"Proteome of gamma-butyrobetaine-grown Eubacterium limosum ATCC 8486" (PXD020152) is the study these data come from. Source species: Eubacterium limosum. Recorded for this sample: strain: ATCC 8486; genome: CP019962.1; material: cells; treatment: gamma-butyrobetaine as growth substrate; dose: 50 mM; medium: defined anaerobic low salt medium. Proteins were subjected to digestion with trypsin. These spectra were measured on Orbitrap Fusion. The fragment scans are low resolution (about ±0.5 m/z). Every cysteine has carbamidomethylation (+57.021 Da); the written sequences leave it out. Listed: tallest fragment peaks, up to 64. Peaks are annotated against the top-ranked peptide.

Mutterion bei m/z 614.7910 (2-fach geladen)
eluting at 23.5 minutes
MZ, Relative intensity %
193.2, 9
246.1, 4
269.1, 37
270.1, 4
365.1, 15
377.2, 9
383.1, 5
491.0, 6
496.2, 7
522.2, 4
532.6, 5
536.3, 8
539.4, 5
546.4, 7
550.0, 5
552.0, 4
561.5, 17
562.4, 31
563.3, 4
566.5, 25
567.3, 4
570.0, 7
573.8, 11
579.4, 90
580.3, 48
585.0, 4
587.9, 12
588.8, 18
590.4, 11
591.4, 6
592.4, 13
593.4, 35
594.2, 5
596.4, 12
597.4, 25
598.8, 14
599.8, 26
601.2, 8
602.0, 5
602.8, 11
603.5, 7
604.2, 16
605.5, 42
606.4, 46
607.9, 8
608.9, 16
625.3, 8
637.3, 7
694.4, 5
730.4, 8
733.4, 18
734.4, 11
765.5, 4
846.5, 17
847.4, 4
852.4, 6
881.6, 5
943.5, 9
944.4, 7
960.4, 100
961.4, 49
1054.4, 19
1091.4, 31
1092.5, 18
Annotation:
377.2	y3 +SDR
604.2	y5 +NI
733.4	y6 +E
846.5	y7 +I
960.4	y8 +N
1091.4	y9 +M
546.4	y9²⁺
269.1	b2 +HM
383.1	b3 +N
496.2	b4 +I
625.3	b5 +E
852.4	b7 +NI
1054.4	b9 +SD
943.5	y8-NH3
365.1	b3-H2O
605.5	precursor-H2O²⁺
734.4	y6 M+1
847.4	y7 M+1
944.4	y8-NH3 M+1
961.4	y8 M+1
1092.5	y9 M+1
Proposed peptide: HMNIENISDR - confident
PTMs: none
Monoisotopic mass: 1227.5666 Da
Explained intensity: 42%
Order not fixed by the main ion series: N6-I7, S8-D9